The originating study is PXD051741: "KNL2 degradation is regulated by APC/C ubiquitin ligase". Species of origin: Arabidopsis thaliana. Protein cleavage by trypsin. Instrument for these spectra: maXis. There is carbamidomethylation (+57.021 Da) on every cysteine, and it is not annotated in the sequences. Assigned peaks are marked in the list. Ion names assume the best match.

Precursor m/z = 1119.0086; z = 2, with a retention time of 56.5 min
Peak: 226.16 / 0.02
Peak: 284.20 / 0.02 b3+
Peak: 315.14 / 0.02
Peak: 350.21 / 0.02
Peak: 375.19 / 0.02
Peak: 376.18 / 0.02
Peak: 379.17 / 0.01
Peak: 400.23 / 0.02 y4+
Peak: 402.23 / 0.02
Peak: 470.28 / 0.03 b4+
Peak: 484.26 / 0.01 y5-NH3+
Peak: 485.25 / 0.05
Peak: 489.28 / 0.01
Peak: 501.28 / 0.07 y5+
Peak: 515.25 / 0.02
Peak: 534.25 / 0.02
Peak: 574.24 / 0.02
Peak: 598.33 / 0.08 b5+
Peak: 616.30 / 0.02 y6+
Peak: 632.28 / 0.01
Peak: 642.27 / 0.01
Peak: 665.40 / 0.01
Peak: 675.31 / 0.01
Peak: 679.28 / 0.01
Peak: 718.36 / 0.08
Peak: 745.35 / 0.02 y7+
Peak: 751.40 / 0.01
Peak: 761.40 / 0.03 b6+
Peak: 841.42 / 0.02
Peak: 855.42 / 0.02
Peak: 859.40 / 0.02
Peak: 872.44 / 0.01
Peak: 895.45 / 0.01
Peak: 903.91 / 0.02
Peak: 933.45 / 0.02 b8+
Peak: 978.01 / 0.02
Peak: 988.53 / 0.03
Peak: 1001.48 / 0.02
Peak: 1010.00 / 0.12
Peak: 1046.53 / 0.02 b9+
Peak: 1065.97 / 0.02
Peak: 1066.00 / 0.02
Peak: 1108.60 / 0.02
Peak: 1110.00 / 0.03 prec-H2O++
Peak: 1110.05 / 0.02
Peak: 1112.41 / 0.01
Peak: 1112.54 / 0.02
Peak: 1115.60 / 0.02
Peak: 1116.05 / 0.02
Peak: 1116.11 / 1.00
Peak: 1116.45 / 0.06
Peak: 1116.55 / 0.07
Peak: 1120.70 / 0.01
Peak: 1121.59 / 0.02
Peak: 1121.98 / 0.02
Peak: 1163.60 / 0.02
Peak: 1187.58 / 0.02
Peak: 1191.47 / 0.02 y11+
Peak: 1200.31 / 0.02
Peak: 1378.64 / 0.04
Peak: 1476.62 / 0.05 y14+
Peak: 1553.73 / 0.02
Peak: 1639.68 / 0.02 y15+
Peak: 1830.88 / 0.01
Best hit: IGIWQYGDIESDDEDTGPAR, 99%
Error: +4.7 ppm
Share of listed intensity explained: 18%
Cleavages seen: 10 of 19
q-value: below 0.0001